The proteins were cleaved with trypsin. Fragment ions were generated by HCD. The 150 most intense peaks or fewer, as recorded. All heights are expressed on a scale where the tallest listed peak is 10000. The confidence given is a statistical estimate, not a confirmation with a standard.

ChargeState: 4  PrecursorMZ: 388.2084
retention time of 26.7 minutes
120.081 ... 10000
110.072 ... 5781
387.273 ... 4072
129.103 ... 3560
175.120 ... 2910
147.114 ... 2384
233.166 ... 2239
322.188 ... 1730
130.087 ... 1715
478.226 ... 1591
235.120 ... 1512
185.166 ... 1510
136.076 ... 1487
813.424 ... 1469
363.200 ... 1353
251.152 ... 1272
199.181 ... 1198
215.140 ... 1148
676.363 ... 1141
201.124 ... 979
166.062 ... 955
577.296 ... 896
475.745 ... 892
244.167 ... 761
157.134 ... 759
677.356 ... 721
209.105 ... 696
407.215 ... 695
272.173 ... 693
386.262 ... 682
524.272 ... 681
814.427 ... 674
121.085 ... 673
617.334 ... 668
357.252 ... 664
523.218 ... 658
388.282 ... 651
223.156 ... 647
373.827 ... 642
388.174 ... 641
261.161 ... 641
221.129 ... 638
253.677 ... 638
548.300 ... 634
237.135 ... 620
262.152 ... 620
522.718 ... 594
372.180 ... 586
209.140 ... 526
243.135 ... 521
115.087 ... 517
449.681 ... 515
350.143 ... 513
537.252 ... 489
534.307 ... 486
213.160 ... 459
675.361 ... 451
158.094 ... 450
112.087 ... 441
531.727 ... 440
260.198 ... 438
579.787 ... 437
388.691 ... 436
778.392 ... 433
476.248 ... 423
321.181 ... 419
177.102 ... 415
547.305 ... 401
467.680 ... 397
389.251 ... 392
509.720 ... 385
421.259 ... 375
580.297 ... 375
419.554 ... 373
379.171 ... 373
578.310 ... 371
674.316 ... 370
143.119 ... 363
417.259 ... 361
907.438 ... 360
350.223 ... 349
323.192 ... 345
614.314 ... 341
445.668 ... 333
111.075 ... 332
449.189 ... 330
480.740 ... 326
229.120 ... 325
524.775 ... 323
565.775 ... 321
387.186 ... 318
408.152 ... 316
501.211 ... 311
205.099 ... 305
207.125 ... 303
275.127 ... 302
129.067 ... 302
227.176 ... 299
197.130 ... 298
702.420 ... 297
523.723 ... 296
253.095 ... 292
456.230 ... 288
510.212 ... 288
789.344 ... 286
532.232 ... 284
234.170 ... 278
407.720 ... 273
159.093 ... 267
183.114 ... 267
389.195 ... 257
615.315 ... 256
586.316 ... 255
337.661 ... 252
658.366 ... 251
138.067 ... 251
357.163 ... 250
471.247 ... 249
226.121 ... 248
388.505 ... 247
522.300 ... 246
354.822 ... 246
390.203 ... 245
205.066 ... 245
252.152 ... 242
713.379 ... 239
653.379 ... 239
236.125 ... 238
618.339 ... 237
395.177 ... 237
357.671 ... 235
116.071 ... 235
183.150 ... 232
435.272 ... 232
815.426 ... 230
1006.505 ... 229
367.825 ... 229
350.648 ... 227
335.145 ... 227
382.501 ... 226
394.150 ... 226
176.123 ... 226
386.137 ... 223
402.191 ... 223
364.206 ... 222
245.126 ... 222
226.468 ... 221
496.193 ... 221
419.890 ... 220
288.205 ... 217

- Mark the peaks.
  [(175.120, "y1+ +R"), (262.152, "y2+ +S"), (363.200, "y3+ +T"), (478.226, "y4+ +D"), (577.296, "y5+ +V"), (676.363, "y6+ +V"), (813.424, "y7+ +H"), (407.215, "y7++"), (475.745, "y8++ +H"), (524.272, "y9++ +P"), (261.161, "b2+ +FI"), (158.094, "y1-NH3+"), (245.126, "y2-NH3+"), (579.787, "y10-H2O++"), (233.166, "a2+"), (372.180, "internal PHH"), (471.247, "internal PHHV"), (110.072, "imm(H)"), (112.087, "imm(R-NH3)"), (120.081, "imm(F)"), (111.075, "imm(H) isotope"), (121.085, "imm(F) isotope"), (176.123, "y1+ isotope"), (234.170, "a2+ isotope"), (364.206, "y3+ isotope"), (407.720, "y7++ isotope"), (476.248, "y8++ isotope"), (524.775, "y9++ isotope"), (814.427, "y7+ isotope"), (815.426, "y7+ 2nd isotope")]

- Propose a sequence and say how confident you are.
  FIIEPHHVVDTSR [firm]

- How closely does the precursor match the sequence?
  Theoretical m/z 388.2085; mass error -0.2 ppm.

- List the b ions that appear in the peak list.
  b2.

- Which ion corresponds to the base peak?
  The ion at m/z 120.081 is imm(F), corresponding to the immonium ion of phenylalanine.